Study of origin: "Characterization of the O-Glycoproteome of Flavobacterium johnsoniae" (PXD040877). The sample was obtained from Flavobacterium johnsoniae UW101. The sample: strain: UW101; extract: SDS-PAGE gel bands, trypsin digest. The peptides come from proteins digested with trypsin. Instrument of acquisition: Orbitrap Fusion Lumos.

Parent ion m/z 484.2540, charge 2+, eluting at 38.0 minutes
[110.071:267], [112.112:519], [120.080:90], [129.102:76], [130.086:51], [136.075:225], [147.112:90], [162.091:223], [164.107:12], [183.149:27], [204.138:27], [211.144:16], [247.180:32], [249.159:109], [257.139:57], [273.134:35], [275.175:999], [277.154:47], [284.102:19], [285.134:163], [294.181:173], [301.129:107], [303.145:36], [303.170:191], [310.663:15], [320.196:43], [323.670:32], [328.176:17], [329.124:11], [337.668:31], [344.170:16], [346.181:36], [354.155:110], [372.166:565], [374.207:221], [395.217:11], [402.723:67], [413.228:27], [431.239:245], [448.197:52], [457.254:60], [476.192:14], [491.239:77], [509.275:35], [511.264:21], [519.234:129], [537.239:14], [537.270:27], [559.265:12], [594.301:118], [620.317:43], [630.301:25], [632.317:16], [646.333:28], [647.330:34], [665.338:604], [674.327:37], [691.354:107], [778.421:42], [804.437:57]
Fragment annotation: -
Top hit: no reliable match
Observed mass: 966.493 Da